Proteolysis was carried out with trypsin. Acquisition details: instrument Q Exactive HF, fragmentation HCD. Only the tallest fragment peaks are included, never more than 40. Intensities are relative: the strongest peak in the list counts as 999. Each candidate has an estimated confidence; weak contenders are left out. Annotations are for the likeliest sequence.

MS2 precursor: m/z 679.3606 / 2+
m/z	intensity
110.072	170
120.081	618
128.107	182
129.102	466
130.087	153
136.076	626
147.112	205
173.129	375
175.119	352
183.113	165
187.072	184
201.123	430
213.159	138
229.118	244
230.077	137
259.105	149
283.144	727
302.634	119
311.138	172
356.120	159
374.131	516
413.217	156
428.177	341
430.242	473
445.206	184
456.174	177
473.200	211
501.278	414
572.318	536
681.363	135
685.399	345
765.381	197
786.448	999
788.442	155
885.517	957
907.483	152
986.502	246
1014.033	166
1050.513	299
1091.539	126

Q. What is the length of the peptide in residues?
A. It has 14 residues.

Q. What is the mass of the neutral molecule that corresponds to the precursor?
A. 1356.707 Da; that is (m/z − 1.00728) times 2.

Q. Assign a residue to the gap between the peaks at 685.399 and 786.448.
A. A gap of 101.049 fits threonine (T), residue mass 101.048.

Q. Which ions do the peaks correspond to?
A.
- 175.119: y1 +R
- 430.242: y4 +PGT
- 501.278: y5 +A
- 572.318: y6 +A
- 685.399: y7 +L
- 786.448: y8 +T
- 885.517: y9 +V
- 259.105: b3 +SGN
- 374.131: b4 +D
- 473.200: b5 +V
- 413.217: y4-17
- 356.120: b4-18
- 456.174: b5-17
- 445.206: a5
- 173.129: internal-VT-28
- 183.113: internal-VT-18
- 201.123: internal-VT
- 230.077: internal-ND

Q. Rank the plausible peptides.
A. SGNDVVTLAAPGTR
Est. probability: 99%
Competing matches: none found

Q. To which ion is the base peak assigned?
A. The peak at m/z 786.448 is the ion y8, which here means the last 8 residues (TLAAPGTR), charge 1+.

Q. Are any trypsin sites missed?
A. None.

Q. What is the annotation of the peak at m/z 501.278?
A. The signal at m/z 501.278 corresponds to y5, namely the last 5 residues (APGTR), charge 1+.

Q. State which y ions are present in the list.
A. y1, y4, y5, y6, y7, y8 and y9.